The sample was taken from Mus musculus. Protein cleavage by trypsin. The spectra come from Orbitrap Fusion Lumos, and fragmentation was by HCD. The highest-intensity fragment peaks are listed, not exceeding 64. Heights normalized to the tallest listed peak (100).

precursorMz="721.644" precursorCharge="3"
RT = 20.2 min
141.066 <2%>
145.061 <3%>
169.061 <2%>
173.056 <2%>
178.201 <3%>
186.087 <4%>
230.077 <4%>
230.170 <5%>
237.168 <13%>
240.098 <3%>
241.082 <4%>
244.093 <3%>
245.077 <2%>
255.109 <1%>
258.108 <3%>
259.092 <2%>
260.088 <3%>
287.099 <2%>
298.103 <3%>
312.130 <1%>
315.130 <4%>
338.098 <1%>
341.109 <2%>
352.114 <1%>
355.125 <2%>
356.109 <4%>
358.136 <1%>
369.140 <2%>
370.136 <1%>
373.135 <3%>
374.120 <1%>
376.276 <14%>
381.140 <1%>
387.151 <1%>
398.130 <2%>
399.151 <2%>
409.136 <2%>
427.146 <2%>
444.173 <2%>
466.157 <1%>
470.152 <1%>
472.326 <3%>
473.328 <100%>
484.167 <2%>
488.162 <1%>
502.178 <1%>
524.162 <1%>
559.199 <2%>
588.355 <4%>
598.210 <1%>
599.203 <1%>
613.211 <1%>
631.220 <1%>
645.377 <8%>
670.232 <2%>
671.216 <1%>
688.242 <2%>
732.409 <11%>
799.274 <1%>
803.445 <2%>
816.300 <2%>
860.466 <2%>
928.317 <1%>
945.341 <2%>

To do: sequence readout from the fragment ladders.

The 3+ precursor at m/z 721.644 corresponds to a neutral mass of 2161.910 Da.

In the y series, reading runs from the C-terminus and begins at water plus a proton (19.018):
y1 376.276: +357.258 = K(+229.16)
y2 473.328: +97.052 = P
y3 588.355: +115.027 = D
y4 645.377: +57.022 = G
y5 732.409: +87.032 = S
y6 803.445: +71.036 = A
y7 860.466: +57.021 = G
The gap from the last y ion to the whole peptide (MH+) is 1302.45, which corresponds to a stretch that the mass alone does not identify

Start at 1.007 (a proton) and follow the b series from the N-terminus:
b2 186.087: +185.080 = possibly A + N, or G + Q
b3 315.130: +129.043 = E
b4 444.173: +129.043 = E
b5 559.199: +115.026 = D
b6 688.242: +129.043 = E
b7 816.300: +128.058 = Q
b8 945.341: +129.041 = E

Given the precursor mass, the b ion at 945.341 and the y ion at 860.466 break bonds that are 358.12 apart: a stretch that the mass alone does not identify

These singly charged ions give only part of the sequence: [gap 185.080]EEDEQE[gap 358.12]GASGDPK[TMT6plex].

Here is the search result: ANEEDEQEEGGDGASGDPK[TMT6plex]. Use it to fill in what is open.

Gap 185.080 -> AN (185.080)
Gap 358.12 -> EGGD (358.112)
Calculated mass 2161.909 Da; observed 2161.910 Da.

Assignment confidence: high, 99%
Fragment annotation: 376.276: y1 | 473.328: y2 | 237.168: y2(2+) | 588.355: y3 | 645.377: y4 | 732.409: y5 | 803.445: y6 | 860.466: y7 | 186.087: b2 | 315.130: b3 | 444.173: b4 | 559.199: b5 | 688.242: b6 | 816.300: b7 | 945.341: b8 | 169.061: b2-NH3 | 298.103: b3-NH3 | 427.146: b4-NH3 | 670.232: b6-H2O | 671.216: b6-NH3 | 799.274: b7-NH3 | 928.317: b8-NH3 | 145.061: internal SG | 173.056: internal GD | 230.077: internal GGD | 240.098: internal EQ-H2O | 241.082: internal EE-H2O | 244.093: internal NE | 245.077: internal ED | 258.108: internal EQ | 259.092: internal EE | 260.088: internal SGD | 287.099: internal GGDG | 355.125: internal NEE-H2O | 356.109: internal EED-H2O | 369.140: internal EQE-H2O | 373.135: internal NEE | 374.120: internal EED | 387.151: internal EQE | 488.162: internal NEED | 502.178: internal EDEQ | 230.170: whole tag